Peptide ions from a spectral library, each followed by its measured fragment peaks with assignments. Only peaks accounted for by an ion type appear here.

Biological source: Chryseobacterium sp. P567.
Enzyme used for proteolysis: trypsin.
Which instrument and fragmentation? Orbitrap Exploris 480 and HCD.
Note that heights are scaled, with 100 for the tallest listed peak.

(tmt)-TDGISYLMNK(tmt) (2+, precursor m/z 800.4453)
BEGIN PEAKS
* 230.170  100 (whole tag)
* 331.218  9 (b1)
* 376.276  36 (y1)
* 446.245  28 (b2)
* 490.318  10 (y2)
* 503.265  9 (b3)
* 588.357  9 (a4)
* 616.351  10 (b4)
* 621.357  9 (y3)
* 703.383  7 (b5)
* 979.528  9 (b7)
* 984.536  7 (y6)
END PEAKS
Confidence in the match: 0.99

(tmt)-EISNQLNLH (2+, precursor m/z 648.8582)
BEGIN PEAKS
* 110.071  52 (immonium H)
* 156.077  100 (y1)
* 228.134  3 (int LN)
* 230.170  14 (whole tag)
* 251.150  5 (y2-H2O)
* 269.161  16 (y2)
* 331.217  3 (a1)
* 359.213  14 (b1)
* 366.178  3 (y3-NH3)
* 383.205  5 (y3)
* 444.302  3 (a2)
* 472.297  22 (b2)
* 541.319  4 (b3-H2O)
* 559.329  15 (b3)
* 640.346  9 (p-NH3++)
* 655.361  2 (b4-H2O)
* 673.372  23 (b4)
* 773.435  12 (a5)
* 784.404  2 (b5-NH3)
* 801.429  55 (b5)
* 886.514  3 (a6)
* 914.513  25 (b6)
* 1000.564  6 (a7)
* 1011.529  6 (b7-NH3)
* 1028.556  39 (b7)
* 1113.647  4 (a8)
* 1141.643  9 (b8)
END PEAKS
Confidence in the match: 0.99

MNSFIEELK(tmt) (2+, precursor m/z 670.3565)
BEGIN PEAKS
* 120.081  22 (immonium F)
* 207.113  11 (int SF-CO)
* 229.064  9 (b2-NH3)
* 230.170  34 (whole tag)
* 235.108  11 (int SF)
* 243.134  6 (int IE)
* 246.091  42 (b2)
* 315.112  34 (b3-H2O)
* 316.096  6 (b3-NH3)
* 331.140  6 (int NSF-H2O)
* 333.123  31 (b3)
* 349.151  11 (int NSF)
* 376.276  63 (y1)
* 462.181  9 (b4-H2O)
* 489.360  52 (y2)
* 600.393  7 (y3-H2O)
* 618.402  47 (y3)
* 729.434  15 (y4-H2O)
* 747.444  100 (y4)
* 860.528  52 (y5)
* 1007.598  14 (y6)
* 1094.628  11 (y7)
END PEAKS
Confidence in the match: 0.99

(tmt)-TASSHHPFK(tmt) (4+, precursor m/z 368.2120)
BEGIN PEAKS
* 110.071  100 (immonium H)
* 120.081  15 (immonium F)
* 225.098  5 (int SH)
* 230.170  29 (whole tag)
* 275.125  6 (int HH)
* 303.223  6 (a1)
* 310.702  10 (y3++)
* 331.218  25 (b1)
* 374.260  5 (a2)
* 376.276  41 (y1)
* 402.255  18 (b2)
* 489.286  7 (b3)
* 523.344  35 (y2)
* 558.309  4 (b4-H2O)
* 576.317  12 (b4)
* 620.397  35 (y3)
* 685.383  9 (a5)
* 695.368  6 (b5-H2O)
* 713.378  16 (b5)
END PEAKS
Confidence in the match: 0.99

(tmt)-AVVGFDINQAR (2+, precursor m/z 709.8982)
BEGIN PEAKS
* 120.081  8 (immonium F)
* 158.092  8 (y1-NH3)
* 175.119  34 (y1)
* 230.170  100 (whole tag)
* 273.212  19 (a1)
* 301.207  42 (b1)
* 372.281  14 (a2)
* 400.276  40 (b2)
* 471.230  6 (y4-NH3)
* 499.344  22 (b3)
* 556.366  14 (b4)
* 601.342  56 (y5)
* 703.435  8 (b5)
* 818.460  66 (b6)
* 920.459  37 (y8)
* 931.544  11 (b7)
* 1019.526  32 (y9)
* 1045.589  11 (b8)
* 1118.595  25 (y10)
END PEAKS
Confidence in the match: 0.99